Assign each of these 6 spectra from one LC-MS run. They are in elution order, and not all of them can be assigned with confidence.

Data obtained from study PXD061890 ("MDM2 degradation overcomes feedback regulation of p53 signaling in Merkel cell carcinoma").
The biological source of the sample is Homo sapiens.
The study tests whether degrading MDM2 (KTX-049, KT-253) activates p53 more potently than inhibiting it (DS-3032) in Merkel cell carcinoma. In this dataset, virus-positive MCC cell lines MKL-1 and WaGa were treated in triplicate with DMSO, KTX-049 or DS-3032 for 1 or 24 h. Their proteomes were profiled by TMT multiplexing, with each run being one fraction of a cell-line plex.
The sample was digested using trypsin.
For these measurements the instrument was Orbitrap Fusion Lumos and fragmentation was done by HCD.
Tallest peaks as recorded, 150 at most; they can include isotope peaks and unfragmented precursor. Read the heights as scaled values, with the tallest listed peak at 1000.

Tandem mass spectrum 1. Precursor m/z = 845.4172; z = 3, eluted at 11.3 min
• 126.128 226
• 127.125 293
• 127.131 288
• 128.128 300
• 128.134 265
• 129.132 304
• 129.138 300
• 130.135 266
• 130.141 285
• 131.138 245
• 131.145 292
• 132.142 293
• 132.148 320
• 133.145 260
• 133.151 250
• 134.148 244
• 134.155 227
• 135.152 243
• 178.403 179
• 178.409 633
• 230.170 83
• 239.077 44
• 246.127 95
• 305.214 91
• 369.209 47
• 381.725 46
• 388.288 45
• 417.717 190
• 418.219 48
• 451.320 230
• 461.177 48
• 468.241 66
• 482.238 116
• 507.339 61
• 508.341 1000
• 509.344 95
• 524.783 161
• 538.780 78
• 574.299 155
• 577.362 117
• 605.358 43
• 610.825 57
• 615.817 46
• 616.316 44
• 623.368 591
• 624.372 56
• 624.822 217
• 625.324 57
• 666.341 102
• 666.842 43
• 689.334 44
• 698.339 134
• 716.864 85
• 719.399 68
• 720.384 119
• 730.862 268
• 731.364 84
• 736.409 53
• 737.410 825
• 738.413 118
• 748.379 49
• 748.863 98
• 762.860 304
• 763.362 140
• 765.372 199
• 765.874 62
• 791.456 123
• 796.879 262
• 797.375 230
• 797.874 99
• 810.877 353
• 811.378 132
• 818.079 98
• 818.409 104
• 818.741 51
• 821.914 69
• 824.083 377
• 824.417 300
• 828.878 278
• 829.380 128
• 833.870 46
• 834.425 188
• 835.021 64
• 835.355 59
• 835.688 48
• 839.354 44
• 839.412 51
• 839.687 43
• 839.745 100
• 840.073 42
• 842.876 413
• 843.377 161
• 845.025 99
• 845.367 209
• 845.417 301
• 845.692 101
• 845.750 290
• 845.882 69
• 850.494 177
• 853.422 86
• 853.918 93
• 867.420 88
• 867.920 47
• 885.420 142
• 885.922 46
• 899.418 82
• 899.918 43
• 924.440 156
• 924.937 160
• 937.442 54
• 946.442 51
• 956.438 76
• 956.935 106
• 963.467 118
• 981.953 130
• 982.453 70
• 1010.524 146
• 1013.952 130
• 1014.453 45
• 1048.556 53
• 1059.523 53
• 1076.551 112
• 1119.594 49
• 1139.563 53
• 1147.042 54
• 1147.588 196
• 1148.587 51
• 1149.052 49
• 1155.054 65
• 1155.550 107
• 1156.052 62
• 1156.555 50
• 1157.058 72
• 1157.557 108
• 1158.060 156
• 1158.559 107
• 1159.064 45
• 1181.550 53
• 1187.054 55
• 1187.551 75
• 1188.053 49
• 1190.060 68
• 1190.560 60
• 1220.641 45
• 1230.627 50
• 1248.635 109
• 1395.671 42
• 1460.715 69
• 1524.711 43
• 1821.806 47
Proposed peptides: {"(tmtpro)-EREDEIATM(ox)EC(cam)INN(deam)GK(tmtpro)": 0.99}
Mass error: +0.5 ppm; Measured neutral mass: 2533.230 Da
Ion assignments:
* 126.128 = reporter ion
* 127.125 = reporter ion
* 127.131 = reporter ion
* 128.128 = reporter ion
* 128.134 = reporter ion
* 129.132 = reporter ion
* 129.138 = reporter ion
* 130.135 = reporter ion
* 130.141 = reporter ion
* 131.138 = reporter ion
* 131.145 = reporter ion
* 132.142 = reporter ion
* 132.148 = reporter ion
* 133.145 = reporter ion
* 133.151 = reporter ion
* 134.148 = reporter ion
* 134.155 = reporter ion
* 135.152 = reporter ion
* 305.214 = whole tag
* 369.209 = y4++
* 417.717 = b4++
* 418.219 = b4++ iso1
* 451.320 = y1
* 482.238 = b5++
* 508.341 = y2
* 509.344 = y2 iso1
* 538.780 = b6++
* 574.299 = b7++
* 605.358 = y3-H2O
* 615.817 = b8-H2O++
* 616.316 = b8-H2O++ iso1
* 623.368 = y3
* 624.372 = y3 iso1
* 624.822 = b8++
* 625.324 = b8++ iso1
* 689.334 = b9-H2O++
* 698.339 = b9++
* 719.399 = b3
* 720.384 = y4-NH3
* 737.410 = y4
* 738.413 = y4 iso1
* 762.860 = b10++
* 763.362 = b10++ iso1
* 824.083 = precursor-CH4SO+++
* 824.417 = precursor-CH4SO+++ iso1
* 833.870 = b11-H2O++
* 834.425 = b4
* 839.412 = precursor-H2O+++
* 839.745 = precursor-NH3+++
* 840.073 = precursor-NH3+++ iso1
* 842.876 = b11++
* 843.377 = b11++ iso1
* 845.417 = precursor+++
* 845.750 = precursor+++ iso1
* 850.494 = y5
* 899.418 = b12++
* 899.918 = b12++ iso1
* 946.442 = b5-NH3
* 956.438 = b13++
* 956.935 = b13++ iso1
* 963.467 = b5
* 1010.524 = y6
* 1013.952 = b14++
* 1014.453 = b14++ iso1
* 1048.556 = a6
* 1059.523 = b6-NH3
* 1076.551 = b6
* 1119.594 = a7
* 1139.563 = y7
* 1147.588 = b7
* 1148.587 = b7 iso1
* 1220.641 = a8
* 1230.627 = b8-H2O
* 1248.635 = b8
* 1395.671 = b9
* 1460.715 = b10-CH4SO
* 1524.711 = b10

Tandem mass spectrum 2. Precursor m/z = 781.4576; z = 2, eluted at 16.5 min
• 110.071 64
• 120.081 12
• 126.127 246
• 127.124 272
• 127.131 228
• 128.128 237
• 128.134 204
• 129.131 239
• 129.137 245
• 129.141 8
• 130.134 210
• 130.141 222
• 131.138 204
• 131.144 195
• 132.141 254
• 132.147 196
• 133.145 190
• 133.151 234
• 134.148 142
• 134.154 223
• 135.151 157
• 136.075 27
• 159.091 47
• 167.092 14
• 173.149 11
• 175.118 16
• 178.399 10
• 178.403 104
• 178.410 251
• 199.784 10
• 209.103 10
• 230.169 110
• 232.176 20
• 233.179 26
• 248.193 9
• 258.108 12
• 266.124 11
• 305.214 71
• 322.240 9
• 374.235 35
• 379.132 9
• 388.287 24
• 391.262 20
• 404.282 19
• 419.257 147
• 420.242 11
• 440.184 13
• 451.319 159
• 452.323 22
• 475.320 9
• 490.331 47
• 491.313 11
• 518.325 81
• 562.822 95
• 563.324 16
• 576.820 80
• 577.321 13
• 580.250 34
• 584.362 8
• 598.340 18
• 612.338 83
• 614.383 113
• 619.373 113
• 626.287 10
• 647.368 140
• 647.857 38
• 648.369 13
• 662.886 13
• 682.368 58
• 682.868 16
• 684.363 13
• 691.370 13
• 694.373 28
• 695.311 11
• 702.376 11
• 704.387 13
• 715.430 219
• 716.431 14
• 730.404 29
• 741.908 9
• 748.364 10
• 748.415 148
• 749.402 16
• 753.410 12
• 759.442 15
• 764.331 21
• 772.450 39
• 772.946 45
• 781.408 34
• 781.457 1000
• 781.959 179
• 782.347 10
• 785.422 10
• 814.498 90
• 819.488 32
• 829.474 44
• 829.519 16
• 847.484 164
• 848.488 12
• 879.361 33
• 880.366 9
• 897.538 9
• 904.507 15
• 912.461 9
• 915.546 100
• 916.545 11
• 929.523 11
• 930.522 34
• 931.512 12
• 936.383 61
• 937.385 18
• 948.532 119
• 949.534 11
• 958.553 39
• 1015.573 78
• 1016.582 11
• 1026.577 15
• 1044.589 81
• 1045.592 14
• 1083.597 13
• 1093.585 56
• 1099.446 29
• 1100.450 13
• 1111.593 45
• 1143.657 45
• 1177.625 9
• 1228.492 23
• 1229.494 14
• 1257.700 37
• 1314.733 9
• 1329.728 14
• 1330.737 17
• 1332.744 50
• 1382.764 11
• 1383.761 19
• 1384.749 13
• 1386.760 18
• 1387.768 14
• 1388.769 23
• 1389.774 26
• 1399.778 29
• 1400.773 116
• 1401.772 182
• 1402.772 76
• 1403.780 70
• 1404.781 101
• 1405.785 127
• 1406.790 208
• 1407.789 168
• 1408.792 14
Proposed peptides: {"(tmtpro)-NVETVTYK(tmtpro)": 0.99}
Mass error: -0.1 ppm; Measured neutral mass: 1560.901 Da; Cleavage: one end was not made by the enzyme
Ion assignments:
* 126.127 = reporter ion
* 127.124 = reporter ion
* 127.131 = reporter ion
* 128.128 = reporter ion
* 128.134 = reporter ion
* 129.131 = reporter ion
* 129.137 = reporter ion
* 129.141 = reporter ion
* 130.134 = reporter ion
* 130.141 = reporter ion
* 131.138 = reporter ion
* 131.144 = reporter ion
* 132.141 = reporter ion
* 132.147 = reporter ion
* 133.145 = reporter ion
* 133.151 = reporter ion
* 134.148 = reporter ion
* 134.154 = reporter ion
* 135.151 = reporter ion
* 136.075 = Y immonium
* 305.214 = whole tag
* 391.262 = a1
* 419.257 = b1
* 451.319 = y1
* 452.323 = y1 iso1
* 490.331 = a2
* 518.325 = b2
* 614.383 = y2
* 619.373 = a3
* 647.368 = b3
* 648.369 = b3 iso1
* 715.430 = y3
* 716.431 = y3 iso1
* 730.404 = b4-H2O
* 748.415 = b4
* 772.450 = precursor-H2O++
* 772.946 = precursor-NH3++
* 781.457 = precursor++
* 781.959 = precursor++ iso1
* 814.498 = y4
* 819.488 = a5
* 829.474 = b5-H2O
* 847.484 = b5
* 848.488 = b5 iso1
* 897.538 = y5-H2O
* 915.546 = y5
* 916.545 = y5 iso1
* 930.522 = b6-H2O
* 931.512 = b6-NH3
* 948.532 = b6
* 949.534 = b6 iso1
* 1026.577 = y6-H2O
* 1044.589 = y6
* 1045.592 = y6 iso1
* 1083.597 = a7
* 1093.585 = b7-H2O
* 1111.593 = b7
* 1143.657 = y7

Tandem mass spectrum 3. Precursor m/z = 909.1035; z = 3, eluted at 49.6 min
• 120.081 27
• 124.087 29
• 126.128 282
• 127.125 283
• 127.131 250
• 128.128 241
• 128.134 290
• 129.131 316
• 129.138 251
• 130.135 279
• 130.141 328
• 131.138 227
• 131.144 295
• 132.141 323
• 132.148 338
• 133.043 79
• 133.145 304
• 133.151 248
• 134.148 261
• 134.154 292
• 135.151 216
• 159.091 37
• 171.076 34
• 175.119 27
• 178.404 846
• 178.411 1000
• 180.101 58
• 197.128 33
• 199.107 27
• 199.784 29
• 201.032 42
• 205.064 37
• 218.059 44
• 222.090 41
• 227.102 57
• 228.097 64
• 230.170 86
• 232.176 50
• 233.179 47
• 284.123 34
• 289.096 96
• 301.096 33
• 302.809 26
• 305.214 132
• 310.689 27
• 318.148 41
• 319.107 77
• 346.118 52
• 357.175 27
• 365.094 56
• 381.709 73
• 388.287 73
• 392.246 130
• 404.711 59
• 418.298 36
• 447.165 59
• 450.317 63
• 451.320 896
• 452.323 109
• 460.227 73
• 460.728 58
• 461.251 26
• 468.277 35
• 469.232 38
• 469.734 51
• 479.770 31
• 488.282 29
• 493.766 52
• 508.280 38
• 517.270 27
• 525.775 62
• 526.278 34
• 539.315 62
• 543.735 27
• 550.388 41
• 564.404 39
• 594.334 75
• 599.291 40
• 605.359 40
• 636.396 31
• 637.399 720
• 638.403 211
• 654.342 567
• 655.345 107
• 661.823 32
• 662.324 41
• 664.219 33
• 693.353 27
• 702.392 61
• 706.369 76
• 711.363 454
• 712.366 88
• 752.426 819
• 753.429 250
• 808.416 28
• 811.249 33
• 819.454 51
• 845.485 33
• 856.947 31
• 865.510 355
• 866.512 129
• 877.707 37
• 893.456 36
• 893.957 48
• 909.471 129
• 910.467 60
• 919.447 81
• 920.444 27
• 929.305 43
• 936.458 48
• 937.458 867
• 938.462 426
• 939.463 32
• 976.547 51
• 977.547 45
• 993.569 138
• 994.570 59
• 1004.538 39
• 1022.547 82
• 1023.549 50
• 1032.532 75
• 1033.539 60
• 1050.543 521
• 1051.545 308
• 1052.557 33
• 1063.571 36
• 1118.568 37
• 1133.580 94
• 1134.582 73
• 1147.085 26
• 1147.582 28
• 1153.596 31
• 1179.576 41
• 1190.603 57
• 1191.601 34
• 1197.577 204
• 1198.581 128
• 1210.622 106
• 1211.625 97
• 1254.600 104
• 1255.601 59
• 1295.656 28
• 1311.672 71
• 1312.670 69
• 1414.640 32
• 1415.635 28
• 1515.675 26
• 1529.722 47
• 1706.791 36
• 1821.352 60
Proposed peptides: {"(tmtpro)-SFDGPEIM(ox)GC(cam)TGC(cam)QIDWK(tmtpro)": 0.99}
Mass error: +1.6 ppm; Measured neutral mass: 2724.289 Da; Cleavage: one end was not made by the enzyme
Ion assignments:
* 120.081 = F immonium
* 126.128 = reporter ion
* 127.125 = reporter ion
* 127.131 = reporter ion
* 128.128 = reporter ion
* 128.134 = reporter ion
* 129.131 = reporter ion
* 129.138 = reporter ion
* 130.135 = reporter ion
* 130.141 = reporter ion
* 131.138 = reporter ion
* 131.144 = reporter ion
* 132.141 = reporter ion
* 132.148 = reporter ion
* 133.043 = C(cam) immonium
* 133.145 = reporter ion
* 133.151 = reporter ion
* 134.148 = reporter ion
* 134.154 = reporter ion
* 135.151 = reporter ion
* 159.091 = W immonium
* 199.107 = int(PE-CO)
* 205.064 = int(M(ox)G)
* 218.059 = int(GC(cam))
* 227.102 = int(PE)
* 284.123 = int(GPE)
* 289.096 = int(C(cam)Q)
* 301.096 = int(GC(cam)T-H2O)
* 305.214 = whole tag
* 310.689 = y2-NH3++
* 318.148 = int(IM(ox)G)
* 319.107 = int(GC(cam)T)
* 346.118 = int(GC(cam)Q)
* 357.175 = int(QID)
* 365.094 = int(M(ox)GC(cam))
* 392.246 = b1
* 447.165 = int(TGC(cam)Q)
* 451.320 = y1
* 452.323 = y1 iso1
* 488.282 = y5-H2O++
* 539.315 = b2
* 637.399 = y2
* 638.403 = y2 iso1
* 654.342 = b3
* 655.345 = b3 iso1
* 693.353 = b4-H2O
* 711.363 = b4
* 712.366 = b4 iso1
* 752.426 = y3
* 753.429 = y3 iso1
* 808.416 = b5
* 865.510 = y4
* 866.512 = y4 iso1
* 919.447 = b6-H2O
* 920.444 = b6-H2O iso1
* 937.458 = b6
* 938.462 = b6 iso1
* 939.463 = b6 iso2
* 976.547 = y5-NH3
* 977.547 = y5-NH3 iso1
* 993.569 = y5
* 994.570 = y5 iso1
* 1022.547 = a7
* 1023.549 = a7 iso1
* 1032.532 = b7-H2O
* 1033.539 = b7-H2O iso1
* 1050.543 = b7
* 1051.545 = b7 iso1
* 1133.580 = b8-CH4SO
* 1134.582 = b8-CH4SO iso1
* 1153.596 = y6
* 1179.576 = b8-H2O
* 1190.603 = b9-CH4SO
* 1191.601 = b9-CH4SO iso1
* 1197.577 = b8
* 1198.581 = b8 iso1
* 1210.622 = y7
* 1211.625 = y7 iso1
* 1254.600 = b9
* 1255.601 = b9 iso1
* 1311.672 = y8
* 1312.670 = y8 iso1
* 1414.640 = b10
* 1415.635 = b10 iso1
* 1515.675 = b11

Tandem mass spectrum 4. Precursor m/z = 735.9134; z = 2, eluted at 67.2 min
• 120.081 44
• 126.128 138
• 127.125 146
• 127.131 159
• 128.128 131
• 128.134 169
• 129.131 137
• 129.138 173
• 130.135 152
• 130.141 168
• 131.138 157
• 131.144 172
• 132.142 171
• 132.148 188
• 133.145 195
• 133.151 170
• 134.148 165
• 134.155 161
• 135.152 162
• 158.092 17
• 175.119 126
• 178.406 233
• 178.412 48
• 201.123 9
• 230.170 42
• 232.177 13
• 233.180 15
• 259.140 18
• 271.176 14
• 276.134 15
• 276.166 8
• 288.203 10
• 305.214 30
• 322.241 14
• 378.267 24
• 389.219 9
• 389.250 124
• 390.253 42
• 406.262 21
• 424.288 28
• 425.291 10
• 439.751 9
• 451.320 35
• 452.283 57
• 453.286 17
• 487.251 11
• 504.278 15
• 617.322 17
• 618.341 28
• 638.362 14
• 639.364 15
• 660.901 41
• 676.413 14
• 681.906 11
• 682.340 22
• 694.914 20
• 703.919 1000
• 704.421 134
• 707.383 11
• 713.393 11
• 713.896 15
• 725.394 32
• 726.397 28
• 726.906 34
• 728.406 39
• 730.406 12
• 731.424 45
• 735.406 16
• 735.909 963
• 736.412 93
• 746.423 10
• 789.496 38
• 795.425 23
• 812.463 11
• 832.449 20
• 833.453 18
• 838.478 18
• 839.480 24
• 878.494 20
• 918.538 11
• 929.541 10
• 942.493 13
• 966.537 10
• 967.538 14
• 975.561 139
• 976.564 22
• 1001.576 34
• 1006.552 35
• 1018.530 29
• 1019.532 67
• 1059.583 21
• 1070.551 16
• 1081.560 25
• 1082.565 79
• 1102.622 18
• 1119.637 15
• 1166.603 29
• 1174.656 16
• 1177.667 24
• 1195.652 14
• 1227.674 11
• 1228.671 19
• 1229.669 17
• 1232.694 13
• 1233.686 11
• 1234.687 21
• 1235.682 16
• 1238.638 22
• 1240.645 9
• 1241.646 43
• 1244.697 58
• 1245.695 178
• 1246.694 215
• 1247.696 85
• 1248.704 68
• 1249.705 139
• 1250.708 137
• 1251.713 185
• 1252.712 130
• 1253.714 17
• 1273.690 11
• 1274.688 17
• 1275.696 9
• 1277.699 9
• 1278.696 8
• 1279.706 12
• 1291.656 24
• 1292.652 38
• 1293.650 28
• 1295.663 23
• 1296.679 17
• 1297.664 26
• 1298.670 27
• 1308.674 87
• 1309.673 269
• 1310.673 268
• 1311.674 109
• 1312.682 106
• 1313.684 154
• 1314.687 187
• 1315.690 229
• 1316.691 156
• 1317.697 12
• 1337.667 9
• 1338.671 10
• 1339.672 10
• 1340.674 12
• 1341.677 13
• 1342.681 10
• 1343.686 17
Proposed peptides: {"(tmtpro)-FWSLQDLTR at M+1": 0.80, "none of these": 0.20}
Measured neutral mass: 1469.812 Da (M+1 peak)
Ion assignments:
* 120.081 = F immonium
* 126.128 = reporter ion
* 127.125 = reporter ion
* 127.131 = reporter ion
* 128.128 = reporter ion
* 128.134 = reporter ion
* 129.131 = reporter ion
* 129.138 = reporter ion
* 130.135 = reporter ion
* 130.141 = reporter ion
* 131.138 = reporter ion
* 131.144 = reporter ion
* 132.142 = reporter ion
* 132.148 = reporter ion
* 133.145 = reporter ion
* 133.151 = reporter ion
* 134.148 = reporter ion
* 134.155 = reporter ion
* 135.152 = reporter ion
* 158.092 = y1-NH3
* 175.119 = y1
* 259.140 = y2-NH3
* 276.166 = y2
* 305.214 = whole tag
* 389.250 = y3
* 390.253 = y3 iso1
* 424.288 = a1
* 425.291 = a1 iso1
* 452.283 = b1
* 453.286 = b1 iso1
* 487.251 = y4-NH3
* 504.278 = y4
* 638.362 = b2
* 639.364 = b2 iso1
* 707.383 = b3-H2O
* 725.394 = b3
* 726.397 = b3 iso1
* 735.406 = precursor++
* 735.909 = precursor++ iso1
* 736.412 = precursor++ iso2
* 832.449 = y7
* 833.453 = y7 iso1
* 838.478 = b4
* 839.480 = b4 iso1
* 966.537 = b5
* 967.538 = b5 iso1
* 1018.530 = y8
* 1019.532 = y8 iso1
* 1081.560 = b6
* 1082.565 = b6 iso1

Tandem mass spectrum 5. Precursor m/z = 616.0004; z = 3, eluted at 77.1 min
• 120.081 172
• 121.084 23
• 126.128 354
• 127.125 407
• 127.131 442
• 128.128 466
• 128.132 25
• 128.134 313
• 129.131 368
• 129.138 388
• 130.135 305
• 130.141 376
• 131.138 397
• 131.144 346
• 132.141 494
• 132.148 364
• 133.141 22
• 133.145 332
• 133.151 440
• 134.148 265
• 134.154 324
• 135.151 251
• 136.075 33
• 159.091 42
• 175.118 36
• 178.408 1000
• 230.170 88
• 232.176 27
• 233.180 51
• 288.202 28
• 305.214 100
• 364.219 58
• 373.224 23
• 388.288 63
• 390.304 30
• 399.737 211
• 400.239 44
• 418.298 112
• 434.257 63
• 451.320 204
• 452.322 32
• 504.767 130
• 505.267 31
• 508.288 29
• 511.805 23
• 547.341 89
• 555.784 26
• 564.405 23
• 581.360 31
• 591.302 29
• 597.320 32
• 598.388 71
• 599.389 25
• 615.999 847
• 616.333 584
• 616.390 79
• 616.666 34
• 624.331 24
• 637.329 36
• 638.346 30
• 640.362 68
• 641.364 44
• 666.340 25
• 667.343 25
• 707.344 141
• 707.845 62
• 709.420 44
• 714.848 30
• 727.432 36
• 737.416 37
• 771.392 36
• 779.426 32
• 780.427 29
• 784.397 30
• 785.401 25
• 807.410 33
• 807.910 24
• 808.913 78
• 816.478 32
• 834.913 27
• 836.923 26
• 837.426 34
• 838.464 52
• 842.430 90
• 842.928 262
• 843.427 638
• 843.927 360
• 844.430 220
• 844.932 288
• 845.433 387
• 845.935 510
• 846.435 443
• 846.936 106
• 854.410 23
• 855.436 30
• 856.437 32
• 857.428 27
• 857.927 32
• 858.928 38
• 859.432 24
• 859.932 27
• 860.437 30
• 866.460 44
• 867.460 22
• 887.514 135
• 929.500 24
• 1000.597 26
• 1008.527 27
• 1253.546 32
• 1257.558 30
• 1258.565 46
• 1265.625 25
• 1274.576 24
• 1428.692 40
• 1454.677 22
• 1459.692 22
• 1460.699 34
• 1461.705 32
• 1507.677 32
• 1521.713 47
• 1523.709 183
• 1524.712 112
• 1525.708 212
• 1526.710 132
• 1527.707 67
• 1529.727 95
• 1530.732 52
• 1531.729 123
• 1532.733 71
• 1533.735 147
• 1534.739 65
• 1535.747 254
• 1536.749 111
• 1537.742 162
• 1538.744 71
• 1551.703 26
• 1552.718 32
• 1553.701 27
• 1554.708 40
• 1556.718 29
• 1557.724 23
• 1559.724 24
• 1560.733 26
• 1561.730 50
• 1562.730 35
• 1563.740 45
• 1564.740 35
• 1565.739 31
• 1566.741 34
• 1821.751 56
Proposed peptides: no confident match
Measured neutral mass: 1844.979 Da

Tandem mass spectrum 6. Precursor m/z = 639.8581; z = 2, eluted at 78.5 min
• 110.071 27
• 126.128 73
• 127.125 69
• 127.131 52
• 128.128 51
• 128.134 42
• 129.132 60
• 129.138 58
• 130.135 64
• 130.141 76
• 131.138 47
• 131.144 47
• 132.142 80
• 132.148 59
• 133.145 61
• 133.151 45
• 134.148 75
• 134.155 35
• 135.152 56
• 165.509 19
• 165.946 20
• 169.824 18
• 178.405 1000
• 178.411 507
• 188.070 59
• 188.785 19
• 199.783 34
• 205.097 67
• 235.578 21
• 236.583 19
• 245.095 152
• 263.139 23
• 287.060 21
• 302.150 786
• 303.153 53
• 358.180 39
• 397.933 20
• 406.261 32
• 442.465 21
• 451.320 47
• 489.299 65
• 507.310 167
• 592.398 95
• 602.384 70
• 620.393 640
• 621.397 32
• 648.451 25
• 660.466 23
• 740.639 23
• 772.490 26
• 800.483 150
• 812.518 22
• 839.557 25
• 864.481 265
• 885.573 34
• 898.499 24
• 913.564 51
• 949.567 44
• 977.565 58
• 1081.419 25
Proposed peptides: {"(tmtpro)-TTLPM(ox)LPW": 0.98}
Mass error: +0.2 ppm; Measured neutral mass: 1277.702 Da; Cleavage: one end was not made by the enzyme
Ion assignments:
* 126.128 = reporter ion
* 127.125 = reporter ion
* 127.131 = reporter ion
* 128.128 = reporter ion
* 128.134 = reporter ion
* 129.132 = reporter ion
* 129.138 = reporter ion
* 130.135 = reporter ion
* 130.141 = reporter ion
* 131.138 = reporter ion
* 131.144 = reporter ion
* 132.142 = reporter ion
* 132.148 = reporter ion
* 133.145 = reporter ion
* 133.151 = reporter ion
* 134.148 = reporter ion
* 134.155 = reporter ion
* 135.152 = reporter ion
* 205.097 = y1
* 245.095 = int(PM(ox))
* 302.150 = y2
* 303.153 = y2 iso1
* 358.180 = int(LPM(ox))
* 406.261 = b1
* 489.299 = b2-H2O
* 507.310 = b2
* 592.398 = a3
* 602.384 = b3-H2O
* 620.393 = b3
* 621.397 = b3 iso1
* 800.483 = b5-CH4SO
* 864.481 = b5
* 913.564 = b6-CH4SO
* 949.567 = a6
* 977.565 = b6